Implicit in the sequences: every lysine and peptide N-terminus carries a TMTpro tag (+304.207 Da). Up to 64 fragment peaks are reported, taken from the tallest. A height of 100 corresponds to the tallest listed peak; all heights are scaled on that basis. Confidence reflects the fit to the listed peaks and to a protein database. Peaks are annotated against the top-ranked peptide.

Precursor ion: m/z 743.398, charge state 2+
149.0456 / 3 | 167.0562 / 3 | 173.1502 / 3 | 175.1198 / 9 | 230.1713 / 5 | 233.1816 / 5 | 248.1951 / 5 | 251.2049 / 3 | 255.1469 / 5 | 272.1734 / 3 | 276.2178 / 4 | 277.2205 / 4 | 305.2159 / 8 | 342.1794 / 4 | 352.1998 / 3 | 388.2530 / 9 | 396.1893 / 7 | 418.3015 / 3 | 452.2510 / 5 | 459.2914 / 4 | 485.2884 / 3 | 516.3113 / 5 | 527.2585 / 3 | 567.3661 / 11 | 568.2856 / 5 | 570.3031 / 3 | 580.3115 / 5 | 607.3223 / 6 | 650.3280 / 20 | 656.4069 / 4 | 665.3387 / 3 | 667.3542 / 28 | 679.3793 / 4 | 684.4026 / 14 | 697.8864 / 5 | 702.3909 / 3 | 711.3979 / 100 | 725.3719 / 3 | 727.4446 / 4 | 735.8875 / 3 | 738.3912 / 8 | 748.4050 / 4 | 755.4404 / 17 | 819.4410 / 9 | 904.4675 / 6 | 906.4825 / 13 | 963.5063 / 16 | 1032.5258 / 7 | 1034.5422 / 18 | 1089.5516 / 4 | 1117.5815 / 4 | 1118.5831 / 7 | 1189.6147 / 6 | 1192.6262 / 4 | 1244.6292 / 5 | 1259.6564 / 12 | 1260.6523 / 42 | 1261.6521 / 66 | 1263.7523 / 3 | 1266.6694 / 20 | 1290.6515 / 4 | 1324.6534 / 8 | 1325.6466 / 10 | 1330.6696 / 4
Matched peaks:
175.12 y(1)
255.15 y(2)-NH3
272.17 y(2)
305.22 cleaved tag
342.18 y(3)-NH3
396.19 internal PPGGS
452.25 b(1)
459.29 b(2)-CH4SO
516.31 b(3)-CH4SO
570.30 y(6)
580.31 b(3)
650.33 y(7)-NH3
667.35 y(7)
684.40 b(5)-CH4SO
711.40 p-CH4SO++
738.39 y(8)
748.41 b(5)
755.44 b(6)-CH4SO
819.44 b(6)
906.48 y(10)
963.51 y(11)
1034.54 y(12)
Candidate: M(+15.99)AGPAAPPGGSPR (prob. 0.99)
Formula: C57[13C]7H105N17[15N]2O19S
Monoisotopic mass: 1484.7730 Da
Matched intensity: 49%
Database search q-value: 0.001
Organism: Mus musculus
Order taken from the database: P4-A5, P8-S11

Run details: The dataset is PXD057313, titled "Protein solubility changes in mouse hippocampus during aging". The sample is from Mus musculus. The sample: run type: fraction series; material: hippocampus; fraction: 40. Cleavage enzyme: trypsin. How were the spectra acquired? On Orbitrap Exploris 480, using HCD.